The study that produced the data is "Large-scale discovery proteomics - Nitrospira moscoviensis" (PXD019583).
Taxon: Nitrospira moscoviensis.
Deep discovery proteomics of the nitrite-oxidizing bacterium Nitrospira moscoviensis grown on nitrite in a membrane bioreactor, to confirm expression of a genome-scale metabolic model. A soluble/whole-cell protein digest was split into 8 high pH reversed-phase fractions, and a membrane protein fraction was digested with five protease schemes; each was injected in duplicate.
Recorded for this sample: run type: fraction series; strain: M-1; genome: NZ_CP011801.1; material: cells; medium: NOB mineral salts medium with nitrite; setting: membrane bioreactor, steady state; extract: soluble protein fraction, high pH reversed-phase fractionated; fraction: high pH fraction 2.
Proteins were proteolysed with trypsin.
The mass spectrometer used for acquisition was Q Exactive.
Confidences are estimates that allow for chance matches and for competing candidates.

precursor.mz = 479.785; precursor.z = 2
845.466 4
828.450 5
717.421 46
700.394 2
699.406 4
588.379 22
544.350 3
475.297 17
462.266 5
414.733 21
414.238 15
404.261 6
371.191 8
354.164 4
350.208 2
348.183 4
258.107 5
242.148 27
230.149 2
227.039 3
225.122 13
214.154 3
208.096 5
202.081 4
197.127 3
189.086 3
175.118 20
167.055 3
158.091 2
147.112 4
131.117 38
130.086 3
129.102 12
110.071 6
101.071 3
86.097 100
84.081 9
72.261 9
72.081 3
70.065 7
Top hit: LQEIATKR
Reliability: 99%
Explained intensity: 74%; Bonds covered: 5 of 7; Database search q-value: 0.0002; Source protein: DUF5069 domain-containing protein (NITMOv2_3723, A0A0K2GGM7); Organism: Nitrospira moscoviensis; Residues whose order the peaks leave open: L1-Q2, T6-K7
Explained peaks: 84.081 = imm K-NH3 | 86.097 = imm L/I | 101.071 = imm Q | 158.091 = y1-NH3 | 175.118 = y1 | 214.154 = a2 | 225.122 = b2-NH3 | 230.149 = internal TK | 242.148 = b2 | 258.107 = internal QE | 350.208 = y6-H2O^2 | 354.164 = b3-NH3 | 371.191 = b3 | 404.261 = y3 | 414.238 = y7-H2O^2 | 414.733 = y7-NH3^2 | 475.297 = y4 | 588.379 = y5 | 699.406 = y6-H2O | 700.394 = y6-NH3 | 717.421 = y6 | 828.450 = y7-NH3